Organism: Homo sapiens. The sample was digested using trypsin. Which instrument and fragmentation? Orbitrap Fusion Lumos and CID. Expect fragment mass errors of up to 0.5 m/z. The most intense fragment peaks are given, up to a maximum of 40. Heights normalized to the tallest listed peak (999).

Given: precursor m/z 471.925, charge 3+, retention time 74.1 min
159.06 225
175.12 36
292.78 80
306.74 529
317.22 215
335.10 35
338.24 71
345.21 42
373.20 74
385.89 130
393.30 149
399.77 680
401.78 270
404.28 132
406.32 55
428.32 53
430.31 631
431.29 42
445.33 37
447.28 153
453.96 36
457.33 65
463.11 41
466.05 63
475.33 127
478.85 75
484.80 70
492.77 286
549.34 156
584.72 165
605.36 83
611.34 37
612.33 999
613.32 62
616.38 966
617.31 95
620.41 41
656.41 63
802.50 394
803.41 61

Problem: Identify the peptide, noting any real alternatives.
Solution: (+229.16)-SSAHWWLAAR
Chance of being right: 0.99
Also possible: none close

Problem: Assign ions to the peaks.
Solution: 159.06: immonium W, 175.12: y1+, 306.74: b4++, 317.22: y3+ or b1+, 399.77: b5++, 401.78: y6++, 404.28: b2+, 430.31: y4+, 431.29: y4+ isotope, 447.28: a3+, 457.33: b3-H2O+, 475.33: b3+, 492.77: b6++, 549.34: y9++ or b7++, 584.72: b8++, 611.34: b9-H2O++, 612.33: b4+, 613.32: b4+ isotope, 616.38: y5+, 617.31: y5+ isotope, 620.41: b9++, 802.50: y6+, 803.41: y6+ isotope

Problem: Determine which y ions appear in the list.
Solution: y1, y4, y5 and y6.

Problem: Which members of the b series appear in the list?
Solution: b2, b3, b4, b5, b6, b8 and b9.

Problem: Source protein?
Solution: NCK-interacting protein with SH3 domain (NCKIPSD, Q9NZQ3), residues 30 to 39.